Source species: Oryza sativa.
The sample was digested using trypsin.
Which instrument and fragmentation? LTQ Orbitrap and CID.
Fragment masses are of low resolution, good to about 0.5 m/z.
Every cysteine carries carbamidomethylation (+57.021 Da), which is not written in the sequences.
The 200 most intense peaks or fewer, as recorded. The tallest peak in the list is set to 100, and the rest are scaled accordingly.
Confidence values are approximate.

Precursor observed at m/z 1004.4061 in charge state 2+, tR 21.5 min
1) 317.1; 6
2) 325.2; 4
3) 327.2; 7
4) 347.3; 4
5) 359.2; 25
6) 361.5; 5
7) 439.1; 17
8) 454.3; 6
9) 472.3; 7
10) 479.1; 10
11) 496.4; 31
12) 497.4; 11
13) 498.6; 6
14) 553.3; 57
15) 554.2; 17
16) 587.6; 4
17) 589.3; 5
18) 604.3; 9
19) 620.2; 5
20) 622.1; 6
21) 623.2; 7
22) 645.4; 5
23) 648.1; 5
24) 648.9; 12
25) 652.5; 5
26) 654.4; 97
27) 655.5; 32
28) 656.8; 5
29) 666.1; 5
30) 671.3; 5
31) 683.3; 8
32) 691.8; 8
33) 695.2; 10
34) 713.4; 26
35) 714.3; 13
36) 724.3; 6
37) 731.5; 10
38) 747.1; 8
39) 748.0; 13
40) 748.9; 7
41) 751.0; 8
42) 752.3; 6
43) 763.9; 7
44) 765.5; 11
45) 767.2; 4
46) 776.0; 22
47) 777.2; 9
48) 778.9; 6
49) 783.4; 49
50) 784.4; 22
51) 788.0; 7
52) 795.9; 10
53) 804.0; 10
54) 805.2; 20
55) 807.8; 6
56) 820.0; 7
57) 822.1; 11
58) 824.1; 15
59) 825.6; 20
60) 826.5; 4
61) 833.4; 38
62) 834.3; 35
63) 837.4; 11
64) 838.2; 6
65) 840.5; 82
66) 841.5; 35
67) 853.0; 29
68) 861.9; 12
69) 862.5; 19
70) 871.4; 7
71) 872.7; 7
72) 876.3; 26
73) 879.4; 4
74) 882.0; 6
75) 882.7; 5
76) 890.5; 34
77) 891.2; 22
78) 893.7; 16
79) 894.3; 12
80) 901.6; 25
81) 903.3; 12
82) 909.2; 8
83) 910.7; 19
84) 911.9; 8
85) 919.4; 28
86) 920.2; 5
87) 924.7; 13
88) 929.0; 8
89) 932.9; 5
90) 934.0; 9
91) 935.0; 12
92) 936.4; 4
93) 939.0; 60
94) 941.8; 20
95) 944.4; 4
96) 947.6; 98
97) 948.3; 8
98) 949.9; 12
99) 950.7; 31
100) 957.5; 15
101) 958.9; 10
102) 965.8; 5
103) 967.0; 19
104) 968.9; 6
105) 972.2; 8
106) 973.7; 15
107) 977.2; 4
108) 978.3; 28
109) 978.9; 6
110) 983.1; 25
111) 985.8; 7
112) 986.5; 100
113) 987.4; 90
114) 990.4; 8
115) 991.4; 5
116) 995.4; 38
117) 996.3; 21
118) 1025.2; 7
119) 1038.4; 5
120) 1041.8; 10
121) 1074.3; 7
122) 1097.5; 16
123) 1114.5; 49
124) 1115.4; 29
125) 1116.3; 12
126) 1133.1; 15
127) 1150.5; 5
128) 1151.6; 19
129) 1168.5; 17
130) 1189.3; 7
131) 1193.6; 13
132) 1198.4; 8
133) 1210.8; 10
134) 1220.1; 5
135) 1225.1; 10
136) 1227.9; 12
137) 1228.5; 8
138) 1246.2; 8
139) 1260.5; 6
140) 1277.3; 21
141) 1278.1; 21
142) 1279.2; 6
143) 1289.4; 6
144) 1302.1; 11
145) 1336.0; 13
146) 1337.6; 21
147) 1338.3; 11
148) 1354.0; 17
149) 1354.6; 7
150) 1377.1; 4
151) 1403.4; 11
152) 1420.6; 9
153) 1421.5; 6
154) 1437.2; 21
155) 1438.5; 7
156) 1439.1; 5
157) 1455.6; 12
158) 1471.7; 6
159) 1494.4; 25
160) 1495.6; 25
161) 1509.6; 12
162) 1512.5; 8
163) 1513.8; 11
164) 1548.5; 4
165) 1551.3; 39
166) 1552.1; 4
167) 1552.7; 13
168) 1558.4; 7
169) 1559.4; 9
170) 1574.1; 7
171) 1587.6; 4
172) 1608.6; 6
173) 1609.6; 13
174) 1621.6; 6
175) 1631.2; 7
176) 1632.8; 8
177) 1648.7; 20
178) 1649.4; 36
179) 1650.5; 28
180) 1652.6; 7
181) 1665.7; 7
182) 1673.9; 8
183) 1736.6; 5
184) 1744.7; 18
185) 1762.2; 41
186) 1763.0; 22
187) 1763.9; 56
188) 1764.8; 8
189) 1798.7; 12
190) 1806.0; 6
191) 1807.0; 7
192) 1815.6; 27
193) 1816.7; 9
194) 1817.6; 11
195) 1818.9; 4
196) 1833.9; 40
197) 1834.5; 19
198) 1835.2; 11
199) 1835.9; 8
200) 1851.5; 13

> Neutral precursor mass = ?
The neutral mass is 2006.798 Da, from (m/z − 1.00728) × 2.

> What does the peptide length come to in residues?
22 amino acid residues.

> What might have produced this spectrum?
GGGGGGGGGGCYNCGETGHIAR (secure)

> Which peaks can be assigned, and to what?
325.2 (b6-18) | 359.2 (y3) | 439.1 (b8-18) | 496.4 (y4) | 497.4 (y4+i) | 553.3 (y5) | 554.2 (y5+i) | 654.4 (y6) | 655.5 (y6+i) | 748.0 (y13^2) | 783.4 (y7) | 784.4 (y7+i) | 833.4 (y16^2) | 840.5 (y8) | 841.5 (y8+i) | 861.9 (y17^2) | 876.3 (b12-18) | 890.5 (y18^2) | 894.3 (b12) | 947.6 (y20^2) | 990.4 (b13-18) | 995.4 (precursor-18^2) | 1097.5 (y10-17) | 1114.5 (y10) | 1115.4 (y10+i) | 1150.5 (b14-18) | 1168.5 (b14) | 1260.5 (y11-17) | 1354.6 (b16) | 1420.6 (y12-17) | 1421.5 (y12-17+i) | 1438.5 (b17-17) | 1455.6 (b17) | 1494.4 (b18-18 or y13) | 1512.5 (b18) | 1608.6 (y15) | 1648.7 (y16-17) | 1649.4 (b19) | 1650.5 (b19+i) | 1665.7 (y16) | 1744.7 (b20-18) | 1833.9 (b21)

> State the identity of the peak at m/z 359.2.
You are looking at y3 at m/z 359.2, which corresponds to the last 3 residues (IAR), charge 1+.

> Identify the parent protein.
Cold shock protein-1 (P0582D05.112, A0A0P0XBD5), residues 169 to 190.